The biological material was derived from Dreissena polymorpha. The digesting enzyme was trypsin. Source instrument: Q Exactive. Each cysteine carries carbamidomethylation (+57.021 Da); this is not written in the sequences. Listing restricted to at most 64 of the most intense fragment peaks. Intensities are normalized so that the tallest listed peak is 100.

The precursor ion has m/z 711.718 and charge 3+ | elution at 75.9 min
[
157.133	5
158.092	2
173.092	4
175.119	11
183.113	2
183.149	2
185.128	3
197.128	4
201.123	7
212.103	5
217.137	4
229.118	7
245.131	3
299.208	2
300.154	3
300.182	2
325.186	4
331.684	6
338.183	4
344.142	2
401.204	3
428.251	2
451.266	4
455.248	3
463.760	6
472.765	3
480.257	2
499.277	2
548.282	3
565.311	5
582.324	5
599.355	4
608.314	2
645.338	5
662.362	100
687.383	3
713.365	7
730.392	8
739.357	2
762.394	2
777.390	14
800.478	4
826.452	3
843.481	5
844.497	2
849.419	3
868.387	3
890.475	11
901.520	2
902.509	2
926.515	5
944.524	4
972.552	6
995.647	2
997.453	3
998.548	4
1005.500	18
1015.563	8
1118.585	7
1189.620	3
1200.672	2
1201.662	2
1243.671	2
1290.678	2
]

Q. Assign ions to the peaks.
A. internal-AL-28 = 157.133 | y1-17 = 158.092 | internal-TA = 173.092 | y1 = 175.119 | b2-17 = 183.113 | internal-AL = 185.128 | internal-VE-28 = 201.123 | internal-PN = 212.103 | internal-MI-28 = 217.137 | internal-VE = 229.118 | internal-MI = 245.131 | b3 = 299.208 | internal-AVE = 300.154 | b5^2 = 300.182 | internal-PNL = 325.186 | y5^2 = 331.684 | y2 = 338.183 | internal-DLD = 344.142 | internal-TALD = 401.204 | b4 = 428.251 | y3 = 451.266 | b8-18^2 = 463.760 | b8^2 = 472.765 | b9-18^2 = 499.277 | y4-17 = 548.282 | y4 = 565.311 | b5-17 = 582.324 | b5 = 599.355 | y5-17 = 645.338 | y5 = 662.362 | b6-17 = 713.365 | b6 = 730.392 | y6 = 777.390 | b7-17 = 826.452 | b7 = 843.481 | y7 = 890.475 | b8-18 = 926.515 | b8 = 944.524 | y8 = 1005.500 | b9 = 1015.563 | y9 = 1118.585 | y10 = 1189.620 | b11 = 1243.671 | y11 = 1290.678

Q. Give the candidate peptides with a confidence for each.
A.
- KAVEK(carb)MITALDLDPNLYR - 0.90